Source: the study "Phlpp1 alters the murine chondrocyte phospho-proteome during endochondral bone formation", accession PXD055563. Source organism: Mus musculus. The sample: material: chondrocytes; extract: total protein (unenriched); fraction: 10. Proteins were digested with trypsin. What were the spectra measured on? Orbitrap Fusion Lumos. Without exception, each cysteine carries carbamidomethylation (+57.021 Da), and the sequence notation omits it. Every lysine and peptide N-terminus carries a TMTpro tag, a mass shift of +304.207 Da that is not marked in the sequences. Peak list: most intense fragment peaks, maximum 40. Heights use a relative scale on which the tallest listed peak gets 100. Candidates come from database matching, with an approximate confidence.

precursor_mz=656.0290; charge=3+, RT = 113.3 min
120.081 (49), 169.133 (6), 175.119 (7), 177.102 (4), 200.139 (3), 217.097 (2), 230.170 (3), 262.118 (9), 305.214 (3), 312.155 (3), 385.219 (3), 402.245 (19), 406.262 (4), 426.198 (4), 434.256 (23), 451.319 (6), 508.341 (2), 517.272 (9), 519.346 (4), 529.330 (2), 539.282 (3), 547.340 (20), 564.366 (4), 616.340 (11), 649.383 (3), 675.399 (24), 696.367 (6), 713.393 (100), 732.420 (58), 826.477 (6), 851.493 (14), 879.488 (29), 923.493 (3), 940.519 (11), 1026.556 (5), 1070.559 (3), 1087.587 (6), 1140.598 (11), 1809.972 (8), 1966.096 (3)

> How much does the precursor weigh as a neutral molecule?
1965.065 Da; that is (m/z − 1.00728) times 3.

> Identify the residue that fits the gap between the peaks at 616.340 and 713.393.
The distance between the peaks is 97.053, which fits the residue mass of proline (P), 97.053.

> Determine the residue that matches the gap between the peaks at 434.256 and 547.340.
The separation is 113.084, consistent with leucine or isoleucine (L/I) at residue mass 113.084.

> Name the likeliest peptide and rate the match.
{"EIQGFFNIPVDNLR": "99%"}

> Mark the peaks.
120.081,imm F
175.119,y1
262.118,internal-FN
305.214,cleaved tag
312.155,internal-PVD
385.219,y3-NH3
402.245,y3
406.262,a1
426.198,internal-PVDN
434.256,b1
517.272,y4
519.346,a2
529.330,b2-H2O
539.282,internal-PVDNL
547.340,b2
616.340,y5
675.399,b3
696.367,y6-NH3
713.393,y6
732.420,b4
826.477,y7
851.493,a5
879.488,b5
923.493,y8-NH3
940.519,y8
1026.556,b6
1070.559,y9-NH3
1087.587,y9
1140.598,b7

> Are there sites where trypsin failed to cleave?
No.

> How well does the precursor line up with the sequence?
The mass error is +0.4 ppm, as the calculated m/z is 656.0288.

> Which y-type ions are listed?
y1, y3, y4, y5, y6, y7, y8 and y9.